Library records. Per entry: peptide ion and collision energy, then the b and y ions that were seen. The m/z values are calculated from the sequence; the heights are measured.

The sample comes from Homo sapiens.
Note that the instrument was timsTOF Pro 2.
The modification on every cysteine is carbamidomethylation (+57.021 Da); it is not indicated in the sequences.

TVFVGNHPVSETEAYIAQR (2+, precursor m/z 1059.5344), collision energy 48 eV
(487.299 72)(y4+) (504.282 42)(b5+) (618.325 80)(b6+) (721.399 62)(y6+) (755.383 100)(b7+) (951.489 39)(y8+) (951.505 61)(b9+) (1038.537 76)(b10+) (1167.564 80)(y10+) (1363.685 96)(y12+)

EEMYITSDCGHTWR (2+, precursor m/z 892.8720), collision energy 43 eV
(390.133 100)(b3+) (462.246 68)(y3+) (553.196 87)(b4+) (599.305 54)(y4+) (656.326 88)(y5+) (666.280 60)(b5+) (767.328 75)(b6+) (816.357 79)(y6+) (931.384 57)(y7+) (1018.416 44)(y8+)
(1119.464 96)(y9+) (1232.548 86)(y10+) (1323.498 39)(b11+) (1395.611 46)(y11+)

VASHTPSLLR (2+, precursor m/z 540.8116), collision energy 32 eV
(395.204 16)(b4+) (401.287 14)(y3+) (488.319 25)(y4+) (496.251 23)(b5+) (585.372 82)(y5+) (680.336 17)(b7+) (686.420 100)(y6+) (793.420 11)(b8+) (823.478 36)(y7+) (906.504 14)(b9+)
(910.510 34)(y8+) (981.548 13)(y9+)

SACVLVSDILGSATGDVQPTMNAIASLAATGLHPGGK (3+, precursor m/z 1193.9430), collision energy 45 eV
(495.267 42)(y5+) (531.260 16)(b5+) (717.360 83)(b7+) (832.387 47)(b8+) (903.980 6)(y19++) (908.495 44)(y10+) (945.471 42)(b9+) (1189.610 100)(y25++) (1318.179 40)(y28++)

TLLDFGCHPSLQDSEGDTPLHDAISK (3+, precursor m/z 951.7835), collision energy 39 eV
(328.223 48)(b3+) (443.250 44)(b4+) (533.293 43)(y5+) (577.296 48)(y11++) (590.318 38)(b5+) (670.352 45)(y6+) (685.332 41)(y13++) (742.846 55)(b13++) (742.847 66)(y14++) (786.362 40)(b14++)
(806.876 69)(y15++) (807.371 32)(b7+) (879.394 61)(b16++) (880.489 78)(y8+) (944.429 43)(b8+) (955.461 35)(y18++) (981.536 24)(y9+) (987.431 47)(b18++) (1023.990 41)(y19++) (1035.957 14)(b19++)
(1041.482 38)(b9+) (1096.563 18)(y10+) (1132.516 63)(y21++) (1153.585 100)(y11+) (1206.050 60)(y22++) (1254.061 4)(b23++) (1263.564 51)(y23++) (1320.106 57)(y24++)

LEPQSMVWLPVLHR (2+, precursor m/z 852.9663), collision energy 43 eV
(425.262 55)(y3+) (621.383 74)(y5+) (686.318 48)(b6+) (734.467 65)(y6+) (785.386 57)(b7+) (920.547 53)(y7+) (971.466 44)(b8+) (1019.615 100)(y8+) (1150.655 47)(y9+) (1237.687 38)(y10+)
(1462.799 32)(y12+)